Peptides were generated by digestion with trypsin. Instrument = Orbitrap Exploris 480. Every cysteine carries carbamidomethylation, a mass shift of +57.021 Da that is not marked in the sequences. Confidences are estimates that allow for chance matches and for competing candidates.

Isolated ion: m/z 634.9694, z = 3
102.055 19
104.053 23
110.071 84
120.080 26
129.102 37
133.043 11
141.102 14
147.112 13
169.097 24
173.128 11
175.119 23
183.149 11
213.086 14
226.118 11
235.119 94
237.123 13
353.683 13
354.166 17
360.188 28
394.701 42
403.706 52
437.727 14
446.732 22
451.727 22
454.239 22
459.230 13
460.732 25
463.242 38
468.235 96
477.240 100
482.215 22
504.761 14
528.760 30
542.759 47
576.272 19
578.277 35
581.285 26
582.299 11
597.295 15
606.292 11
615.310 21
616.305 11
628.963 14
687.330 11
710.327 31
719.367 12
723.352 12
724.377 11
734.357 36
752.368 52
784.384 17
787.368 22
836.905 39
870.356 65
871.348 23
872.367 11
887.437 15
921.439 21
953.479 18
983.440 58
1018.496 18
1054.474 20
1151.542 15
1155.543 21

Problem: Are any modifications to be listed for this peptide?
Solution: No, none.

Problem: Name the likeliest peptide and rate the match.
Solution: ETVERHPALCEVFCR
How sure: near certain, 99%

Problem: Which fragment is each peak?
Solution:
a1	102.06
H immonium	110.07
F immonium	120.08
C(cam) immonium	133.04
y1	175.12
b2-H2O	213.09
b8-H2O 2+	451.73
b8 2+	460.73
y3	482.22
y9 2+	576.27
y4	581.29
b10 2+	597.30
b5	615.31
p-H2O 3+	628.96
y5	710.33
a6	724.38
b6-H2O	734.36
b6	752.37
y12 2+	787.37
y13 2+	836.91
y6	870.36
y14 2+	887.44
y7	983.44
y8	1054.47
y9	1151.54

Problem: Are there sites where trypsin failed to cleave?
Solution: Uncut after R5; total 1.

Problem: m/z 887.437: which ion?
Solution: m/z 887.437 = y14 2+; the last 14 residues (TVERHPALCEVFCR), charge 2+.